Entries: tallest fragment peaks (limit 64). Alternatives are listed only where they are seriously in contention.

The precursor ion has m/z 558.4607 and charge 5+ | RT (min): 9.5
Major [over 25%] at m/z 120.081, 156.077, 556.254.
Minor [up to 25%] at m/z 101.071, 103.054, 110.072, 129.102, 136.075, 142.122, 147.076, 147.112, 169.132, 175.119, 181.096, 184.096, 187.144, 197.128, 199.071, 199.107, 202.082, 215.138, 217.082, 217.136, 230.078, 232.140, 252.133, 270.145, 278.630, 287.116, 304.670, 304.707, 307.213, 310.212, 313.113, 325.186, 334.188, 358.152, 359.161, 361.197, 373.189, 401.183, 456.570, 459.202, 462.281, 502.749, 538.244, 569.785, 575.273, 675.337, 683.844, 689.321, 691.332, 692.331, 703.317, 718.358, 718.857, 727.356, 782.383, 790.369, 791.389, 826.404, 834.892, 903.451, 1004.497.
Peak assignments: y1+ +H = 156.08 | y2+ +M = 287.12 | y3+ +A = 358.15 | y4+ +T = 459.20 | y5+ +P = 556.25 | y5++ = 278.63 | y6+ +F = 703.32 | b4+ = 462.28 | b10++ = 569.79 | b11++ +K[+100.0160] = 683.84 | b12++ +S = 727.36 | b13++ +Q = 791.39 | b14++ +S = 834.89 | y5-H2O+ = 538.24 | b3-H2O+ = 307.21 | b11-NH3++ = 675.34 | b12-H2O++ = 718.36 | b12-NH3++ = 718.86 | b13-H2O++ = 782.38 | b14-NH3++ = 826.40 | int(PV-CO) = 169.13 | int(PT-H2O) = 181.10 | int(PV) = 197.13 | int(DT-H2O) = 199.07 | int(PT) = 199.11 | int(SN) = 202.08 | int(DT) = 217.08 | int(ND) = 230.08 | int(PTA-H2O) = 252.13 | int(PTA) = 270.15 | int(PVH) = 334.19 | int(PTAM) = 401.18 | imm(Q) = 101.07 | imm(H) = 110.07 | imm(F) = 120.08
What it could be:
1. KPVHPNDHVNK[+100.0160]SQSSNDTFPTAMH, probable
Mods: succinylation on K11
Elemental formula: C118H178N36O41S
Calculated monoisotopic mass: 2787.2671 Da
Bonds covered: 12 of 23
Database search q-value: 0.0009
Species: Mus musculus

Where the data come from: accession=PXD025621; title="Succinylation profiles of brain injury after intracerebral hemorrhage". The sample under study is from Mus musculus. Conditions of this sample: strain: C57BL/6; material: brain tissue; treatment: sham (saline injection); time: 3 days after surgery; extract: succinyllysine-enriched peptides. Digestion: trypsin. Peptides were fragmented with HCD and the spectra were recorded on Q Exactive HF.